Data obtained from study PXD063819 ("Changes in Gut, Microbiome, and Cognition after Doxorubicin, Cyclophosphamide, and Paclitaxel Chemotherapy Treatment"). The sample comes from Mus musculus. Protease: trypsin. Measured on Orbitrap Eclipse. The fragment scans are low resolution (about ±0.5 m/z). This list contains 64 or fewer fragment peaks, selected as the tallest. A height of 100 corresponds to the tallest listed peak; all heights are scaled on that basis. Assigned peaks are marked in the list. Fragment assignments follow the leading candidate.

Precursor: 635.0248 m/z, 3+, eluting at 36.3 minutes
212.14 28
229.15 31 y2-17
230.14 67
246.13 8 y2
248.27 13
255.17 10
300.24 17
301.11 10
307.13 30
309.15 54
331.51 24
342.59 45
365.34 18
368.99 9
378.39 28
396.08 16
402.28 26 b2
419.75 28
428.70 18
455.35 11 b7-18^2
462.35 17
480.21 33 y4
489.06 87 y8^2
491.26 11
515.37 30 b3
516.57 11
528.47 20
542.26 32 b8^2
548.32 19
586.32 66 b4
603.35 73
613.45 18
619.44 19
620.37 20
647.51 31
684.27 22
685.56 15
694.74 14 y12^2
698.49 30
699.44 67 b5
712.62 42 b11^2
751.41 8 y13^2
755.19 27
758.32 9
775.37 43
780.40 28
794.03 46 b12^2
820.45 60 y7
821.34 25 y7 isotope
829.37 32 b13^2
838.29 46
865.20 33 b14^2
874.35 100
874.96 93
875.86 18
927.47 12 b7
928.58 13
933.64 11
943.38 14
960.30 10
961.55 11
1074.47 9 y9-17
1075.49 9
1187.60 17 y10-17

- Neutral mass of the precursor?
  From (m/z − 1.00728) × 3 we get 1902.053 Da.

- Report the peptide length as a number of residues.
  15 amino acid residues.

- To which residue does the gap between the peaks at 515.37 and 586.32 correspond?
  The peaks are 70.95 apart, matching alanine (A) with residue mass 71.04.

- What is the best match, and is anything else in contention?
  1) [TMT6plex]-TALALLDRPNEYAAR 99%

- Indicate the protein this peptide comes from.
  Annexin A13 (Anxa13, Q99JG3), residues 80 to 94.

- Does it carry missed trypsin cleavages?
  It has none.

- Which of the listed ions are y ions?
  y2, y4, y7, y8, y12 and y13.